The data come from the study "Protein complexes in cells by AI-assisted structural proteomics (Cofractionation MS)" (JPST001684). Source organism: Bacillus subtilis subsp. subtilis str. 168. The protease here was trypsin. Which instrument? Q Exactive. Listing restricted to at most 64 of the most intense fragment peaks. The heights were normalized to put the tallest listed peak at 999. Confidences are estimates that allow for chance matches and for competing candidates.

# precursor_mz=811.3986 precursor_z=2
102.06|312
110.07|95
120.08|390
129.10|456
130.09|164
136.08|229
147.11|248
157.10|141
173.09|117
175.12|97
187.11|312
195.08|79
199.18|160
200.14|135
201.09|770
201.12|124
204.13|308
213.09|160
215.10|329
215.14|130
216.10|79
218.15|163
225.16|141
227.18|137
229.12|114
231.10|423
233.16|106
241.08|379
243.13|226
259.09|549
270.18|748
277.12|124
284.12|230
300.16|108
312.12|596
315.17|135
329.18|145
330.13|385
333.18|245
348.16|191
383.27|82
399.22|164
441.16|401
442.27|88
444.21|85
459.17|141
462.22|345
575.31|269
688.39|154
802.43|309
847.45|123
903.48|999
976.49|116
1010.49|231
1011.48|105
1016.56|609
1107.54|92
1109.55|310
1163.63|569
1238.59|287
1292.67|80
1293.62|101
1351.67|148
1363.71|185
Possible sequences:
1. EEAEFITNLLEEGK | high, 99%
Error: -3.5 ppm; Share of listed intensity explained: 70%; Bonds covered: 12 of 13; Protein: Transcription-repair-coupling factor (mfd, P37474); Protein positions: 325-338; Order not shown by the fragments: none
Annotation: 903.48 is y8, 201.09 is EA internal, 1016.56 is y9, 312.12 is b3-H2O, 1163.63 is y10, 259.09 is b2, 129.10 is y1-H2O, 231.10 is a2, 441.16 is b4-H2O, 120.08 is imm F, 330.13 is b3, 241.08 is b2-H2O, 462.22 is y4, 102.06 is a1, 187.11 is y2-NH3, 802.43 is y7, 204.13 is y2, 575.31 is y5, 147.11 is y1, 333.18 is y3, 243.13 is LE internal, 348.16 is AEF internal, 1363.71 is y12, 130.09 is y1-NH3, 199.18 is LL-CO internal, 688.39 is y6, 329.18 is ITN internal, 459.17 is b4, 227.18 is LL internal, 315.17 is y3-H2O, 215.14 is IT internal, 277.12 is EF internal, 173.09 is EA-CO internal, 442.27 is ITNL internal, 444.21 is y4-H2O, 1292.67 is y11, 216.10 is TN internal